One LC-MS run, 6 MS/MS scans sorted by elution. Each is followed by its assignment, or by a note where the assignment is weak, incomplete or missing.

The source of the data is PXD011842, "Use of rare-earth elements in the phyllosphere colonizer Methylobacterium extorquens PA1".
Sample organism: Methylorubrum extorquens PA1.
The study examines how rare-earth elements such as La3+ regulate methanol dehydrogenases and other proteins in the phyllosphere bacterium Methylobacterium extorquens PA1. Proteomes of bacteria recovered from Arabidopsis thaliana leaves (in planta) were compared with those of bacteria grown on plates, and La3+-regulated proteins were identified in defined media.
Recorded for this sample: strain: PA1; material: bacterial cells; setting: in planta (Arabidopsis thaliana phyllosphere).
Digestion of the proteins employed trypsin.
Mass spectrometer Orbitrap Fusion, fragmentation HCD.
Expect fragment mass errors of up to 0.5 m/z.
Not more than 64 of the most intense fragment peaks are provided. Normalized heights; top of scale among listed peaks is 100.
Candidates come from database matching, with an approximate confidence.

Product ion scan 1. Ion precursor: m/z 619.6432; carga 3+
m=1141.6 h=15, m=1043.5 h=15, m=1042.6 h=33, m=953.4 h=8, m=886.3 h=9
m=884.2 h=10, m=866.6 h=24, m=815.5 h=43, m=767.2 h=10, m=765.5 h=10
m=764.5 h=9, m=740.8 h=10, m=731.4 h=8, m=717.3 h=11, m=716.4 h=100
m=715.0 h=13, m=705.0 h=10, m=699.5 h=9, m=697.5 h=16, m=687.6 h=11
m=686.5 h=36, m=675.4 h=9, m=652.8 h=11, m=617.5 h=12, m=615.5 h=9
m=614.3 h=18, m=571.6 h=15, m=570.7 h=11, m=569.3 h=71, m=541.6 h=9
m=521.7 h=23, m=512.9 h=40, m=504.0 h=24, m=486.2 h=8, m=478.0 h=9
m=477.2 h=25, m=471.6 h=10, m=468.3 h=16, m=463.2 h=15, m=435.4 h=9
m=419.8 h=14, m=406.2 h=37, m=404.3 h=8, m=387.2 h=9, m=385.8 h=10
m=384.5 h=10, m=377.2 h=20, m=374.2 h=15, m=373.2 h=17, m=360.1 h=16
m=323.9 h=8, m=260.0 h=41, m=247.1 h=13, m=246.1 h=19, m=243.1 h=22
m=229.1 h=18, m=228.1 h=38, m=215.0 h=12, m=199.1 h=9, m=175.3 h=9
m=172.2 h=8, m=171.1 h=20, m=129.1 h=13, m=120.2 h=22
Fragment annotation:
175.3,y1
406.2,y4
569.3,y5
716.4,y6
815.5,y7
171.1,b3++
686.5,b6
486.2,b9++
1042.6,b10
521.7,b10++
1141.6,b11
571.6,b11++
512.9,b10-H2O++
120.2,F immonium
687.6,b6 iso1
717.3,y6 iso1
1043.5,b10 iso1
Candidate: ALRETDPTSAVFYSSGR (very strong, 99%)

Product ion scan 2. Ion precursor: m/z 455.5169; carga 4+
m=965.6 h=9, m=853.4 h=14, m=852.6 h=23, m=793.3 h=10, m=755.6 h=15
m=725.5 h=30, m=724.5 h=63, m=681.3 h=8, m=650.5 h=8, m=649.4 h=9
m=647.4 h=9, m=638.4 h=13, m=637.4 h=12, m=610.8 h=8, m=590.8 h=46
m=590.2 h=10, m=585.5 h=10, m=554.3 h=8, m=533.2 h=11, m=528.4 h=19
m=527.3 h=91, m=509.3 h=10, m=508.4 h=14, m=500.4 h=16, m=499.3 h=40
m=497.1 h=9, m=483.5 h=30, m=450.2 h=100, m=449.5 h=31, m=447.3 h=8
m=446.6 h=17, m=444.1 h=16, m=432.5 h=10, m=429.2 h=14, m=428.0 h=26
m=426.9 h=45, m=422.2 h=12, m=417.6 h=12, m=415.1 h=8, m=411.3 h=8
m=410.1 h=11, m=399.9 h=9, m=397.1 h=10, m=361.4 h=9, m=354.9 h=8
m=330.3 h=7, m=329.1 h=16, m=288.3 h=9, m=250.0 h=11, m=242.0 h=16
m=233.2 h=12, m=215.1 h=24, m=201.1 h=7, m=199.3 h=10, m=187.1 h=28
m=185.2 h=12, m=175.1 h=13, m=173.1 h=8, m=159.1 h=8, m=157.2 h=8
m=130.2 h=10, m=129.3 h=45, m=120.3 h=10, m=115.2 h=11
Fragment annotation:
175.1,y1
288.3,y2
508.4,y4
637.4,y5
724.5,y6
852.6,y7
426.9,y7++
965.6,y8
483.5,y8++
533.2,y9++
527.3,b5
755.6,b7
157.2,y1-H2O
528.4,b5 iso1
725.5,y6 iso1
853.4,y7 iso1
Candidate: LRASVLDVLKSEGYIR (very strong, 99%)

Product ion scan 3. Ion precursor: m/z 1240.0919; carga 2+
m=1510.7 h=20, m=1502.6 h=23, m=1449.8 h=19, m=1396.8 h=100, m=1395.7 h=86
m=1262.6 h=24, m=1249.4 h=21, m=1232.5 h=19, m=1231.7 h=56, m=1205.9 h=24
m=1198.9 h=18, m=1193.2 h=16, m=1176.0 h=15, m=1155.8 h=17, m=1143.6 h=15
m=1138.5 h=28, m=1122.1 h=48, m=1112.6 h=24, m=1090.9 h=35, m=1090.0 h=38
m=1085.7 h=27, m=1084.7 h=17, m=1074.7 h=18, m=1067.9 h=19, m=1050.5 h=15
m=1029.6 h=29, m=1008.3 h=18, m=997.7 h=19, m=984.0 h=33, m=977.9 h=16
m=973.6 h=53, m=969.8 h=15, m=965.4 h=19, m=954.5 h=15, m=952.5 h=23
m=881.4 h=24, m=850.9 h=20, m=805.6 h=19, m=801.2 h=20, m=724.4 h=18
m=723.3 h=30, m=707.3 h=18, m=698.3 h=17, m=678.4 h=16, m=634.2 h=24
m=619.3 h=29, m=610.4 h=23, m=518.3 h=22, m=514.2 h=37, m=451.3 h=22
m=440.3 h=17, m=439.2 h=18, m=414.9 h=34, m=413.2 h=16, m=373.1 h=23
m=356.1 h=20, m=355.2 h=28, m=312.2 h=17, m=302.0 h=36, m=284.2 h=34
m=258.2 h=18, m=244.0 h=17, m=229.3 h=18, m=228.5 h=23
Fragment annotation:
518.3,y5
619.3,y6
805.6,y7
973.6,y9
1395.7,y13
698.3,y13++
1510.7,y14
1090.0,y20++
302.0,b3
514.2,b5
1084.7,b10
258.2,y2-NH3
284.2,b3-H2O
610.4,b6-H2O
723.3,b7-H2O
952.5,b9-NH3
373.1,a4
Candidate: EGDVLNLDIDPSTHPAWTGGEQK (strong, 90%)

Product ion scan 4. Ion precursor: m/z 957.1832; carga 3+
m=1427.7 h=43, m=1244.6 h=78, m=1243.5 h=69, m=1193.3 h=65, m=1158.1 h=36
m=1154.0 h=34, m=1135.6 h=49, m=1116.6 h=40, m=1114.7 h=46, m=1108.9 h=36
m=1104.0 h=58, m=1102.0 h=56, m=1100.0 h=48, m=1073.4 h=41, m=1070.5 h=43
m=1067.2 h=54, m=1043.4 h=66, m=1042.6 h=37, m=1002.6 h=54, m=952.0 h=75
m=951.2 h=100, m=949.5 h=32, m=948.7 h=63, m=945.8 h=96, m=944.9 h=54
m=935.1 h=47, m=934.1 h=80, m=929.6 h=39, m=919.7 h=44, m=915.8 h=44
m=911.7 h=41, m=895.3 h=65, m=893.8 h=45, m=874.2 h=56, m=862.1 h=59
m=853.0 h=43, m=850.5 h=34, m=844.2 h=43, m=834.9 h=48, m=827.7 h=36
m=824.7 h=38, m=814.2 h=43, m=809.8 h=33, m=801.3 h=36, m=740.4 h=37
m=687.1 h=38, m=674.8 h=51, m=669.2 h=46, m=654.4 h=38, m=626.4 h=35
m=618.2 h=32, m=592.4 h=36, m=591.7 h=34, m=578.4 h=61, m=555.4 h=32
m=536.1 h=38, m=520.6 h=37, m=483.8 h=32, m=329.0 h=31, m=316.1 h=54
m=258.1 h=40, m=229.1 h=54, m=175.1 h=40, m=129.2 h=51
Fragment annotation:
175.1,y1
1002.6,y9
834.9,y15++
853.0,y23+++
Candidate: AIEGIVKDYLVKNPDVLQEAIAEGER (weak, 60%)

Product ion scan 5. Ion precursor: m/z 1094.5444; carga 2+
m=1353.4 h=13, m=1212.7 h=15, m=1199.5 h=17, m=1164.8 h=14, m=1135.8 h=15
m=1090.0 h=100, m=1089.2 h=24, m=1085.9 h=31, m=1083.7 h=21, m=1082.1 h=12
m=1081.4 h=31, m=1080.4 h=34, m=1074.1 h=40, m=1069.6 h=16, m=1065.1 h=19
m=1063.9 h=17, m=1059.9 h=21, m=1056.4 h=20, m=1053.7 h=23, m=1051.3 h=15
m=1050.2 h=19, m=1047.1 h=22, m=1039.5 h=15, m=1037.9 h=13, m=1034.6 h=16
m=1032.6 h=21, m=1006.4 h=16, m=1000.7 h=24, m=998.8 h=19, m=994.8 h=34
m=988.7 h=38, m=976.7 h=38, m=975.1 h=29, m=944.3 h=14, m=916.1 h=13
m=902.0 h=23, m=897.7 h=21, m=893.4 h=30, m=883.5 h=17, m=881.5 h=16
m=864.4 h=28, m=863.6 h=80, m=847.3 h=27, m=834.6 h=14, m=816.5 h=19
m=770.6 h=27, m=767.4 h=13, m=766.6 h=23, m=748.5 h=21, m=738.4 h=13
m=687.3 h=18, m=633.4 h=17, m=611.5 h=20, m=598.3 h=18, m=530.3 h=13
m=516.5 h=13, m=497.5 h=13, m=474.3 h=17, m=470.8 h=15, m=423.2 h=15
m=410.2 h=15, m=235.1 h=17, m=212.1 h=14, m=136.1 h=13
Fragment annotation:
766.6,y7
863.6,y8
976.7,y9
1090.0,y10
1000.7,b9
1212.7,b11
748.5,y7-H2O
883.5,b8-H2O
1085.9,precursor-H2O++
864.4,y8 iso1
Candidate: TDPNEQESVVLLPDLDGIHP (strong, 90%)

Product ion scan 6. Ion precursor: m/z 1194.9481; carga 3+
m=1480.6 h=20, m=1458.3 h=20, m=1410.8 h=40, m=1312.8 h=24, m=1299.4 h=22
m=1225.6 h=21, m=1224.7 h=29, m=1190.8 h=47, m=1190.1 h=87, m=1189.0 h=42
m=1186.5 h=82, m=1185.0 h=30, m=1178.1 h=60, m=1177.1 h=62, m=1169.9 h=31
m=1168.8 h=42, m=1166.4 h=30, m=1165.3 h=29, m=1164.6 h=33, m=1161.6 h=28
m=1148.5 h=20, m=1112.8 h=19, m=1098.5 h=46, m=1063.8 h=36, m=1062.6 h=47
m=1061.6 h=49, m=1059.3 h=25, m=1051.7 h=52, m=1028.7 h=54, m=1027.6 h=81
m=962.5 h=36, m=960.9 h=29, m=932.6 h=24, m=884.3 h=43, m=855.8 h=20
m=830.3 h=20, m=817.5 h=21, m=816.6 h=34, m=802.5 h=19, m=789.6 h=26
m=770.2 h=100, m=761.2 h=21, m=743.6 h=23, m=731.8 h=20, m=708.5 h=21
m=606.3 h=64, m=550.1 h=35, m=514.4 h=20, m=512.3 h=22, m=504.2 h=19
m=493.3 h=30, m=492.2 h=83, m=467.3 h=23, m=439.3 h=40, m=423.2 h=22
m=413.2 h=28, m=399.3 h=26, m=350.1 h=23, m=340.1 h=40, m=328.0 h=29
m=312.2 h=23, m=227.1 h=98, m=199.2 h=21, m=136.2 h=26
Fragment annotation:
492.2,y4
606.3,y5
816.6,y7
1027.6,y9
514.4,y9++
1098.5,y10
550.1,y10++
1312.8,y12
770.2,y14++
962.5,b9
1061.6,b10
1224.7,b11
1410.8,b13
1186.5,b22++
802.5,b7-H2O
1189.0,precursor-H2O+++
136.2,Y immonium
493.3,y4 iso1
817.5,y7 iso1
1028.7,y9 iso1
1225.6,b11 iso1
Candidate: HFIFSSTAAVYGEPEIVPVPETLAPNPINPYGR (strong, 90%)